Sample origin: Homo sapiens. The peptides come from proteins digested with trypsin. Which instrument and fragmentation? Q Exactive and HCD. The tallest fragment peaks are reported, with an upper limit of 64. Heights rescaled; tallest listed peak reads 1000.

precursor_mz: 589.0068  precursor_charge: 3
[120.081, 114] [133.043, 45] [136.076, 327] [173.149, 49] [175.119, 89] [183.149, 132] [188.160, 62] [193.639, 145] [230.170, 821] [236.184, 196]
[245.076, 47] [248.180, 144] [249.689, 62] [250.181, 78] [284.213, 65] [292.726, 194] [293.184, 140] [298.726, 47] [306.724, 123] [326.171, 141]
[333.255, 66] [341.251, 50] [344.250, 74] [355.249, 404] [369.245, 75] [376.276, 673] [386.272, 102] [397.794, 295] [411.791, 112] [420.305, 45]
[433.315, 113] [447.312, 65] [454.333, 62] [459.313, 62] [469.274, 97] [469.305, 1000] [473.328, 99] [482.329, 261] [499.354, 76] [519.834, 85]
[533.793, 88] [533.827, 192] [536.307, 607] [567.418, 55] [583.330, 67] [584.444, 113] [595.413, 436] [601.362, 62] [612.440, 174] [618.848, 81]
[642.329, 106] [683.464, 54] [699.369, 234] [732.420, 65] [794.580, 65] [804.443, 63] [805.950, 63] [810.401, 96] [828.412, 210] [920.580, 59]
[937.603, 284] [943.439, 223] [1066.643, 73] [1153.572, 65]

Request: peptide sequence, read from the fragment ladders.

The neutral mass of the precursor (m/z 589.0068, 3+) is 1763.999 Da.

Starting from water plus a proton (19.018), the y series reads from the C-terminus:
y1 376.276: +357.258 = K(+229.16)
y2 536.307: +160.031 = C(+57.02)
y3 699.369: +163.062 = Y
y4 828.412: +129.043 = E
y5 943.439: +115.027 = D
y7 1153.572: +210.133 = a gap that could be L/I + P
Whole peptide (MH+) minus the last y ion: 611.43 = a stretch of undetermined residues

b ions: N-terminus first, starting mass one proton (1.007):
b1 386.272: +385.265 = R with the terminal +229.16
b2 499.354: +113.082 = L/I
b3 612.440: +113.086 = L/I
b? 937.603: +325.163 = a stretch of undetermined residues
b? 1066.643: +129.040 = E
Delta (MH+ - H2O - last b): 680.35 = a stretch of undetermined residues

That gives (+229.16)-RLL{210.133}DEYC(+57.02)K(+229.16); these steps do not settle the rest. Leu and Ile weigh the same, so both are written L.

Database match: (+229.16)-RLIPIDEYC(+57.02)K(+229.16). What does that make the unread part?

210.133: PI, 210.137 by calculation
Calculated mass 1764.001 Da; observed 1763.999 Da.

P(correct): 0.99
What each peak is: 376.28 is y1; 536.31 is y2; 699.37 is y3; 828.41 is y4; 943.44 is y5; 1153.57 is y7; 386.27 is b1; 193.64 is b1^2+; 499.35 is b2; 250.18 is b2^2+; 612.44 is b3; 306.72 is b3^2+; 355.25 is b4^2+; 411.79 is b5^2+; 937.60 is b6; 469.31 is b6^2+; 1066.64 is b7; 533.83 is b7^2+; 810.40 is y4-18; 482.33 is b2-17; 595.41 is b3-17; 920.58 is b6-17; 584.44 is a3; 583.33 is prec-17^3+; 245.08 is int. DE; 326.17 is int. PID; 133.04 is immonium C(cam); 136.08 is immonium Y; 230.17 is whole tag